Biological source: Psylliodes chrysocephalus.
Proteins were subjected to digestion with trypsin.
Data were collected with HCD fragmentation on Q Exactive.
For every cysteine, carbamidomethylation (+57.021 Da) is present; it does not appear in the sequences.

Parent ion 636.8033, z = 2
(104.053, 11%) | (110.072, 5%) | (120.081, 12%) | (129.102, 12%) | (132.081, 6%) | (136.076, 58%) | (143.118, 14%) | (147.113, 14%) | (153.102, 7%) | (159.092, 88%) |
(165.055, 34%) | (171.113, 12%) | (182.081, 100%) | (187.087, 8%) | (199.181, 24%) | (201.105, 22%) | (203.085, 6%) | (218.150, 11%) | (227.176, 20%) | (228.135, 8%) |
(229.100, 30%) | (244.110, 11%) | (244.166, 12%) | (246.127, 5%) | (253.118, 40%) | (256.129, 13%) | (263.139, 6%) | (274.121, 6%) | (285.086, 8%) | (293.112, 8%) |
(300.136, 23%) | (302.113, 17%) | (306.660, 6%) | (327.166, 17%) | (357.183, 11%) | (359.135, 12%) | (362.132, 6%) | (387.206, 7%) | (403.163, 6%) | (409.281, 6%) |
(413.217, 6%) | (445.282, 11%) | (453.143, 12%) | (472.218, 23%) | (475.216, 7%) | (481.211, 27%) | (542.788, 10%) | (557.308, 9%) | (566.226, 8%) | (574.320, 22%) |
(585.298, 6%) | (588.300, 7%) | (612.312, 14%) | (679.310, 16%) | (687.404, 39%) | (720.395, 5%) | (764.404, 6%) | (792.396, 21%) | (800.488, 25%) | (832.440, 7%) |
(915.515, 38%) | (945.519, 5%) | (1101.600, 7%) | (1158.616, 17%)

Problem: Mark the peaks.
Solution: 182.081 (y1 +Y), 253.118 (y2 +A), 481.211 (y4 +PM), 227.176 (b2 +LL), 679.310 (b5 +YEC), 792.396 (b6 +I), 199.181 (a2), 764.404 (a6), 300.136 (PMA internal), 403.163 (ECI internal), 453.143 (YEC internal), 566.226 (LYEC internal), 104.053 (immonium M), 136.076 (immonium Y)

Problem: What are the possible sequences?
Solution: LLYECIPMAY [very high, 99%]